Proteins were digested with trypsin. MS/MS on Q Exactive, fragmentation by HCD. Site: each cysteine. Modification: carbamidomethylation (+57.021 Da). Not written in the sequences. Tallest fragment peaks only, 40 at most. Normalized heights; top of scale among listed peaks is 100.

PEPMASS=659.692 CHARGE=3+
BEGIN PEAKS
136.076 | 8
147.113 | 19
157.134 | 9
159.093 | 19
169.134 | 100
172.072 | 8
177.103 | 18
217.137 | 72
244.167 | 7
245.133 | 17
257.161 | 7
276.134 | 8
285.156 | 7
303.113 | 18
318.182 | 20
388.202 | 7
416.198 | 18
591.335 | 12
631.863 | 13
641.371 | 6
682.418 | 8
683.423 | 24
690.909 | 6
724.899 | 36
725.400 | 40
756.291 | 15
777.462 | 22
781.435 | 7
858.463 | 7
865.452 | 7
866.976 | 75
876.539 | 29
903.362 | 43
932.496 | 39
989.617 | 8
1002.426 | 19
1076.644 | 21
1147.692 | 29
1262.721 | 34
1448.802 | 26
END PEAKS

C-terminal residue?
It is lysine (K).

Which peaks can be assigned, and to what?
  147.113 y1 +K
  777.462 y6
  876.539 y7 +V
  989.617 y8 +L
  1076.644 y9 +S
  1147.692 y10 +A
  1262.721 y11 +D
  631.863 y11++
  1448.802 y12 +W
  724.899 y12++
  781.435 y13++ +I
  866.976 y15++ +GN
  932.496 y16++ +M
  245.133 b2 +IM
  416.198 b4 +GN
  858.463 y15-NH3++
  217.137 a2
  388.202 a4
  172.072 internal GN
  285.156 internal GNI
  303.113 internal MGN
  159.093 W immonium
  725.400 y12++ isotope

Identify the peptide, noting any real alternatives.
IMGNIWDASLVVERVFK (very high)